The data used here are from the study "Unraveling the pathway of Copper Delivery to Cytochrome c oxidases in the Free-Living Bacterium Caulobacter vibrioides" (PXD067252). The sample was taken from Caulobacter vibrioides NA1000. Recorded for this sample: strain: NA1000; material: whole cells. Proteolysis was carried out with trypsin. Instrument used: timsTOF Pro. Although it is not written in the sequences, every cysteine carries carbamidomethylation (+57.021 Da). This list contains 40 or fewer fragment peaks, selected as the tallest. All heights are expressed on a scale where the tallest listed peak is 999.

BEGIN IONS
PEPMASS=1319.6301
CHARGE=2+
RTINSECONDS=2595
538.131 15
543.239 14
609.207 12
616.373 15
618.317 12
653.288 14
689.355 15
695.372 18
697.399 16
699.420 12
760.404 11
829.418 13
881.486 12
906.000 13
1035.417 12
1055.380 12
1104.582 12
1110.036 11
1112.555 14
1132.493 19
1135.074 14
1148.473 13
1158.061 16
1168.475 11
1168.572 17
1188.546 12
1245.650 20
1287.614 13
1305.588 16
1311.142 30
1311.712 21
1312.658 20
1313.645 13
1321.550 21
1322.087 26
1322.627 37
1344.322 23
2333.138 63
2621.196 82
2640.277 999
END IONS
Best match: ASM[Oxidation]PGMM[Oxidation]DTVLNLGLNDETVEGLAK
ID confidence: very low
Other candidates: ASM[Oxidation]PGM[Oxidation]MDTVLNLGLNDETVEGLAK (very low)
Same sequence; the site is what is uncertain.
Explained peaks under the best match: 2333.138: y22, 1245.650: y12, 1158.061: y22-H2O++, 616.373: y6, 829.418: y8-NH3, 1148.473: b11-H2O, 1110.036: y21-NH3++